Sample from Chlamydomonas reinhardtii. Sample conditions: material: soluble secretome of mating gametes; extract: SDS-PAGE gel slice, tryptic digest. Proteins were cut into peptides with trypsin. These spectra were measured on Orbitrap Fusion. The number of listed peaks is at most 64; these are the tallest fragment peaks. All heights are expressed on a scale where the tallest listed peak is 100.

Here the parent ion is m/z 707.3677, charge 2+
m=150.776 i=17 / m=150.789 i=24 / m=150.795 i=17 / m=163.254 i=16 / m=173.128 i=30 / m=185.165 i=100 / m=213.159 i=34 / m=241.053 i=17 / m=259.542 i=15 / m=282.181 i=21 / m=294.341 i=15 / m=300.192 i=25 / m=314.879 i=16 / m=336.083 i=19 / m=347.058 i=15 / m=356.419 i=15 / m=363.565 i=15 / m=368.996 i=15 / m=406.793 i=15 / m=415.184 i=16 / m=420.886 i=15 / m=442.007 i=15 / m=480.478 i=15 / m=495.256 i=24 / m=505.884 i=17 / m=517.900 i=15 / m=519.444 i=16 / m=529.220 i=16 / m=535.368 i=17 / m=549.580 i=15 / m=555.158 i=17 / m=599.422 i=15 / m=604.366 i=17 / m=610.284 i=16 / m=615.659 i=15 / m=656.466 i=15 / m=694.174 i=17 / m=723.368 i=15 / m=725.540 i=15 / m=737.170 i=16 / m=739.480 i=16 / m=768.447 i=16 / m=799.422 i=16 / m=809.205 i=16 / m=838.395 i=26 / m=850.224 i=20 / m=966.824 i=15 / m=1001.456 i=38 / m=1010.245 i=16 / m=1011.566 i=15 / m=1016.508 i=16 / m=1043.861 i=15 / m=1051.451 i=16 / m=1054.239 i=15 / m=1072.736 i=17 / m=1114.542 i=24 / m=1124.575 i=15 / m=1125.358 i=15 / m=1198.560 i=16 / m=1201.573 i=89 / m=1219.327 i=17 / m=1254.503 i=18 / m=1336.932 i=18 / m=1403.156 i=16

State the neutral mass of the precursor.
1412.721 Da, obtained as 2 × (m/z − 1.00728).

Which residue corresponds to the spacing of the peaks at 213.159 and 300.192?
Here the gap is 87.033, a match for serine (S) with its residue mass of 87.032.

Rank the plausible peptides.
LVSLYDLDAYNK 99%

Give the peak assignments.
185.165 a2 | 213.159 b2 | 282.181 b3-H2O | 300.192 b3 | 415.184 int. DLDA | 495.256 y4 | 610.284 y5 | 723.368 y6 | 838.395 y7 | 1001.456 y8 | 1114.542 y9 | 1201.573 y10

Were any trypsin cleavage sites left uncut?
Zero.